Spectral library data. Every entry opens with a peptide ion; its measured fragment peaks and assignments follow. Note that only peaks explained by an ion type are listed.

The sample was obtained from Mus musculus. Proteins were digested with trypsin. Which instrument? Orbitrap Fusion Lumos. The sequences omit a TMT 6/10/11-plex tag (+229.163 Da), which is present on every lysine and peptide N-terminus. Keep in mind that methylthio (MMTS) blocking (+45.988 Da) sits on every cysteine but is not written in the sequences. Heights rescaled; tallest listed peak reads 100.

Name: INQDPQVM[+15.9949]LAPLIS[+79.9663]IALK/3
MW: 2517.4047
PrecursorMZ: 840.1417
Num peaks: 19
183.149 14 int. PL-CO
211.144 15 int. PL
226.119 17 int. PQ
230.170 32 cleaved tag
244.093 7 int. QD
247.111 6 int. VM[+15.9949]
376.276 100 y1
489.360 69 y2
560.397 41 y3
585.356 9 b3
673.481 7 y4
700.383 73 b4
742.503 19 y5-H3PO4
855.587 12 y6-H3PO4
925.494 33 b6
1024.563 14 b7
1065.723 28 y8-H3PO4
1066.726 34 y8-H3PO4+i
1154.569 23 b8-NH3
Reliability: 99%

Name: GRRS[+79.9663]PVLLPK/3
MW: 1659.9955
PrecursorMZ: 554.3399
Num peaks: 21
169.133 3 int. PV-CO
197.128 4 int. PV
230.170 30 cleaved tag
237.168 3 y2^2
300.201 9 b3^2
310.213 5 int. PVL
334.711 19 b4-H3PO4^2
376.276 26 y1
443.293 5 b2
473.329 62 y2
481.761 9 b6^2
521.680 100 parent-H3PO4^3
538.302 8 b7^2
548.335 4 parent-H2O^3
548.664 14 parent-NH3^3
586.413 14 y3
594.844 5 b8^2
668.416 5 b4-H3PO4
699.497 10 y4
895.617 17 y6
964.639 3 y7-H3PO4
Reliability: 99%